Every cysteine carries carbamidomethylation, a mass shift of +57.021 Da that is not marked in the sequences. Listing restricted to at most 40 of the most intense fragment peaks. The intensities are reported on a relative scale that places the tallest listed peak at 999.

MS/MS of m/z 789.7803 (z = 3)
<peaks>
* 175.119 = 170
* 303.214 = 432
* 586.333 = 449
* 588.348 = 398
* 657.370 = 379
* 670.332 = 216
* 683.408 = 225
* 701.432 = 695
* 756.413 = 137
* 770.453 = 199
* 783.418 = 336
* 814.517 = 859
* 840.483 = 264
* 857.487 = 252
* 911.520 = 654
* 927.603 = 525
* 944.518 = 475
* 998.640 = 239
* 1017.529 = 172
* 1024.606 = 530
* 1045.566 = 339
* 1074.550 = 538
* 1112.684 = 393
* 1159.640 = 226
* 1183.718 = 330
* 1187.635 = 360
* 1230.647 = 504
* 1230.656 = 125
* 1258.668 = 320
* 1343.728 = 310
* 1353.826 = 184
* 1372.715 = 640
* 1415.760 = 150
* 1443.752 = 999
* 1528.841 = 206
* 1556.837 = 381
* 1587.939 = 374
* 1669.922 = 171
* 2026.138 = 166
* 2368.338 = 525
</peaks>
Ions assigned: b9 at 911.520; b10 at 1024.606; y12 at 1230.647; y9 at 944.518; y5 at 586.333; y2 at 303.214; y6 at 657.370; y10 at 1045.566; y13 at 1343.728; b8 at 840.483; y8 at 857.487; y7 at 770.453; y1 at 175.119; y20 at 2026.138
Matches:
#1 DIIKDVGVAIIGQTSSLAPADKR 0.99
Modified residues: none
Calculated mass: 2366.3169 Da
Matched intensity: 34%
Cleavages seen: 13 of 22
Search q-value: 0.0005
Residues the ladder does not order: D1-I3, K4-V8, G12-Q13, P19-D21

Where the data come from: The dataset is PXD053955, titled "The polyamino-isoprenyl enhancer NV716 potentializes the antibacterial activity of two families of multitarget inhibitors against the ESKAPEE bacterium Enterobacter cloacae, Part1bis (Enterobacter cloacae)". Source species: Enterobacter cloacae. Recorded for this sample: strain: ATCC 23355; material: cell lysate; extract: streptavidin enrichment of click-labelled proteins. Enzyme: trypsin. Analysis was carried out on Q Exactive Plus. Fragments with a clear isotope pattern were recalculated as singly charged ions.